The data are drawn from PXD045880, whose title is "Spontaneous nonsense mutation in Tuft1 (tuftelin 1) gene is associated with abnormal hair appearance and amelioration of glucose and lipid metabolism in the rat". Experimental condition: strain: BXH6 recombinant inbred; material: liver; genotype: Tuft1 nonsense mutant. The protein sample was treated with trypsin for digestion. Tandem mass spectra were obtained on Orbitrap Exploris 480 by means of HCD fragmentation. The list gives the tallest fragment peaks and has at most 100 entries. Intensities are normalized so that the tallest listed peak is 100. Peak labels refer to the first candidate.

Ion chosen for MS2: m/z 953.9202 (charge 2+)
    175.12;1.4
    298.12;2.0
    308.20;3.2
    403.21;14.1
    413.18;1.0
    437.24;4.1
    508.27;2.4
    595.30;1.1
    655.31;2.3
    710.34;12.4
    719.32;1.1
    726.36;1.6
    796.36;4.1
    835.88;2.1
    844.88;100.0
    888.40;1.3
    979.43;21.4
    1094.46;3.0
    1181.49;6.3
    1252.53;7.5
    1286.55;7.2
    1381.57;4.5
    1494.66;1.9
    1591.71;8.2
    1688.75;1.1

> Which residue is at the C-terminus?
That is arginine (R).

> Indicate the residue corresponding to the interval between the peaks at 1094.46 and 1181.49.
For a gap of 87.03, the match is serine (S), with residue mass 87.03.

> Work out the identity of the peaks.
y1	175.12
y3	403.21
y6	719.32
y8	979.43
y9	1094.46
y10	1181.49
y11	1252.53
y12	1381.57
y13	1494.66
y14	1591.71
y14^2	796.36
y15	1688.75
y15^2	844.88
y16^2	888.40
b4	413.18
b6	655.31
b7	726.36
y15-H2O^2	835.88
b3-H2O	298.12
internal-PPL	308.20
internal-PPLE	437.24
internal-PPLEA	508.27

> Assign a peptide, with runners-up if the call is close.
MSPPLEASDPYSNDPMR (prob. 99%)

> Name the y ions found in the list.
y1, y3, y6, y8, y9, y10, y11, y12, y13, y14, y15 and y16.

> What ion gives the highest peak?
The annotation at m/z 844.88 is y15^2, which stands for the last 15 residues (PPLEASDPYSNDPMR), charge 2+.

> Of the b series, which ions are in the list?
b4, b6 and b7.

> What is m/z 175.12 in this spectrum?
mz=175.12; ion=y1; description=the last residue (R), charge 1+